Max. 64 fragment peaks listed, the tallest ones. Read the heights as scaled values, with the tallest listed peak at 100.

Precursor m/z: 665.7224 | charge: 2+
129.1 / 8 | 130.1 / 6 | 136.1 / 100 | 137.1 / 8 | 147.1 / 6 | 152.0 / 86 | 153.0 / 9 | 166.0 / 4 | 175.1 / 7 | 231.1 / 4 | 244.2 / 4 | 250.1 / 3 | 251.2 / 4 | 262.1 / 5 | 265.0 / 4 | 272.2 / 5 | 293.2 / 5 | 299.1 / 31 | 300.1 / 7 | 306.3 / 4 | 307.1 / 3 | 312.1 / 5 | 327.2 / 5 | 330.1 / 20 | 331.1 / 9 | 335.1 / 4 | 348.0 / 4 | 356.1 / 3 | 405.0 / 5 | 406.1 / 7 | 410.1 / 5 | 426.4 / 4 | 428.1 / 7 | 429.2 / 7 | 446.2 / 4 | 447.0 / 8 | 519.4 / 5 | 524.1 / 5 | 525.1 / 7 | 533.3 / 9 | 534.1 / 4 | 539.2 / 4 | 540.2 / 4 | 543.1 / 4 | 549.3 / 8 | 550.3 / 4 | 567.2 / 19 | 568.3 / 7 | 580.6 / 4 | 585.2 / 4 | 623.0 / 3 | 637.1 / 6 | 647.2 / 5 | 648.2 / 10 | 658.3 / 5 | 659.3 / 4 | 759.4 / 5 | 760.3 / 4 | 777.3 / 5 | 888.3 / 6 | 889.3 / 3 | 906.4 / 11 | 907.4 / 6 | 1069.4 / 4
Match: YYEEDSDS(+79.97)DK
Assignment confidence: 0.95
Formula: C52H72N11O28P
Calculated monoisotopic mass: 1329.4286 Da
Mass error: +1.2 ppm
Cleavages seen: 4 of 9
From protein: E3 ubiquitin-protein ligase Praja-1 (Pja1, O55176)
Residues: 312-321
Species: Mus musculus
Matched peaks:
129.1 / 8 "y1-H2O" | 130.1 / 6 "?" | 136.1 / 100 "?" | 137.1 / 8 "?" | 147.1 / 6 "y1" | 152.0 / 86 "?" | 153.0 / 9 "?" | 166.0 / 4 "?" | 175.1 / 7 "?" | 231.1 / 4 "?" | 244.2 / 4 "y2-H2O" | 250.1 / 3 "?" | 251.2 / 4 "?" | 262.1 / 5 "y2" | 265.0 / 4 "?" | 272.2 / 5 "?" | 293.2 / 5 "?" | 299.1 / 31 "a2" | 300.1 / 7 "?" | 306.3 / 4 "?" | 307.1 / 3 "?" | 312.1 / 5 "?" | 327.2 / 5 "b2" | 330.1 / 20 "?" | 331.1 / 9 "?" | 335.1 / 4 "?" | 348.0 / 4 "?" | 356.1 / 3 "?" | 405.0 / 5 "?" | 406.1 / 7 "?" | 410.1 / 5 "?" | 426.4 / 4 "?" | 428.1 / 7 "a3" | 429.2 / 7 "?" | 446.2 / 4 "y4-H3PO4" | 447.0 / 8 "?" | 519.4 / 5 "?" | 524.1 / 5 "?" | 525.1 / 7 "?" | 533.3 / 9 "y5-H3PO4" | 534.1 / 4 "y5-H3PO4 13C" | 539.2 / 4 "?" | 540.2 / 4 "?" | 543.1 / 4 "?" | 549.3 / 8 "?" | 550.3 / 4 "?" | 567.2 / 19 "b4-H2O" | 568.3 / 7 "b4-H2O 13C" | 580.6 / 4 "?" | 585.2 / 4 "b4" | 623.0 / 3 "?" | 637.1 / 6 "?" | 647.2 / 5 "?" | 648.2 / 10 "y6-H3PO4" | 658.3 / 5 "?" | 659.3 / 4 "?" | 759.4 / 5 "?" | 760.3 / 4 "?" | 777.3 / 5 "y7-H3PO4" | 888.3 / 6 "?" | 889.3 / 3 "?" | 906.4 / 11 "y8-H3PO4" | 907.4 / 6 "y8-H3PO4 13C" | 1069.4 / 4 "?"

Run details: Taxonomy: Mus musculus. These spectra were measured on Orbitrap Fusion Lumos. Low-resolution MS/MS; allow 0.5 m/z on fragment masses.